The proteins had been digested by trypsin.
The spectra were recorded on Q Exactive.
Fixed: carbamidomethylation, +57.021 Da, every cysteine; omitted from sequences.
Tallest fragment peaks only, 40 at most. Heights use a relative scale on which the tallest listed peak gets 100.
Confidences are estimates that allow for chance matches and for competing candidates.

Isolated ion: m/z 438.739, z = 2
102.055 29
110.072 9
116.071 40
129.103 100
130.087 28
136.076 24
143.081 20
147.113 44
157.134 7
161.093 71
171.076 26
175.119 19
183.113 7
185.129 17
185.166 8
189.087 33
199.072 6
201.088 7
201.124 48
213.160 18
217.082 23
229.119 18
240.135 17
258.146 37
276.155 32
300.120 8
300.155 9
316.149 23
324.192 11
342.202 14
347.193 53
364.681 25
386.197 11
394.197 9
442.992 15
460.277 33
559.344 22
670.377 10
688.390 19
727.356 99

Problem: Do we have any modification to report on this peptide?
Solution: The answer is no.

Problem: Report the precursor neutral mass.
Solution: 875.463 Da, calculated as (m/z − 1.00728) × 2.

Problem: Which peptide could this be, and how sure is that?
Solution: {"TSEVLAEK": "99%"}

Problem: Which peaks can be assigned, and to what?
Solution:
* 147.113 = y_1
* 276.155 = y_2
* 347.193 = y_3
* 460.277 = y_4
* 559.344 = y_5
* 688.390 = y_6
* 189.087 = b_2
* 129.103 = y_1-H2O
* 130.087 = y_1-NH3
* 258.146 = y_2-H2O
* 670.377 = y_6-H2O
* 171.076 = b_2-H2O
* 300.120 = b_3-H2O
* 161.093 = a_2
* 316.149 = int SEV
* 324.192 = int EVL-H2O
* 342.202 = int EVL
* 102.055 = Imm-E